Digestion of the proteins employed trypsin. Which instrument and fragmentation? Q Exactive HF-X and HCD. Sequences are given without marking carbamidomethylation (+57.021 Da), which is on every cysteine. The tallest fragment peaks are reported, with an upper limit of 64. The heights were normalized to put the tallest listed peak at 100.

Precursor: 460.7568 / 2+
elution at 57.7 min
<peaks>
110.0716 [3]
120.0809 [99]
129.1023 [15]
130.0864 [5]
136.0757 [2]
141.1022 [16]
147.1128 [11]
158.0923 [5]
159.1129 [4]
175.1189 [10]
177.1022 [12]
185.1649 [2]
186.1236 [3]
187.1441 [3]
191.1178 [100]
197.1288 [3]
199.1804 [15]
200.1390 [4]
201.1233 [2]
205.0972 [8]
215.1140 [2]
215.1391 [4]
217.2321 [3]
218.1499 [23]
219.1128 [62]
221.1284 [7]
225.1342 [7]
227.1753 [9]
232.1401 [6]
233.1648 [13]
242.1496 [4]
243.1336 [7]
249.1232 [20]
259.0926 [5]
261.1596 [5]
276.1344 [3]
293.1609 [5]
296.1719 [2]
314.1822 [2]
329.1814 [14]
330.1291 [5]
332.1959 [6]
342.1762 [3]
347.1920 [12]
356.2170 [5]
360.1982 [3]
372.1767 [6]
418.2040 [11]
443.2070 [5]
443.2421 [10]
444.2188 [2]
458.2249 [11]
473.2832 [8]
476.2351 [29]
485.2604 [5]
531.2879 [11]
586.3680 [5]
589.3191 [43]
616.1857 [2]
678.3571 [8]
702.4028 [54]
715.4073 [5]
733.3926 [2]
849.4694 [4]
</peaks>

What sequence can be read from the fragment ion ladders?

For precursor m/z 460.7568 and charge 2+: neutral mass 919.499 Da.

y ions in order from the C-terminus, measured from water plus a proton (19.018):
y1 147.1128: +128.0950 = K
y2 218.1499: +71.0371 = A
y3 347.1920: +129.0421 = E
y4 476.2351: +129.0431 = E
y5 589.3191: +113.0840 = L/I
y6 702.4028: +113.0837 = L/I
y7 849.4694: +147.0666 = F
Mass difference, last y ion to MH+: 71.04 = A

b-ion ladder, read starting at the N-terminus, from a single proton (1.007):
b2 219.1128: +218.1055 = a gap that could be A + F
b3 332.1959: +113.0831 = L/I

The peptide AFLIEEAK is the match, with a theoretical mass of 919.501 Da. Telling L from I takes more than these masses.

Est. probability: 99%
Labelled peaks: y1 = 147.1128 | y2 = 218.1499 | y3 = 347.1920 | y4 = 476.2351 | y5 = 589.3191 | y6 = 702.4028 | y7 = 849.4694 | b2 = 219.1128 | b3 = 332.1959 | y1-H2O = 129.1023 | y1-NH3 = 130.0864 | y2-H2O = 200.1390 | y2-NH3 = 201.1233 | y3-H2O = 329.1814 | y4-H2O = 458.2249 | a2 = 191.1178 | internal LI-CO = 199.1804 | internal IE-CO = 215.1391 | internal LI = 227.1753 | internal FL-CO = 233.1648 | internal IE = 243.1336 | internal EE = 259.0926 | internal FL = 261.1596 | internal EEA = 330.1291 | internal LIE = 356.2170 | internal IEE = 372.1767 | internal LIEE = 485.2604 | immonium F = 120.0809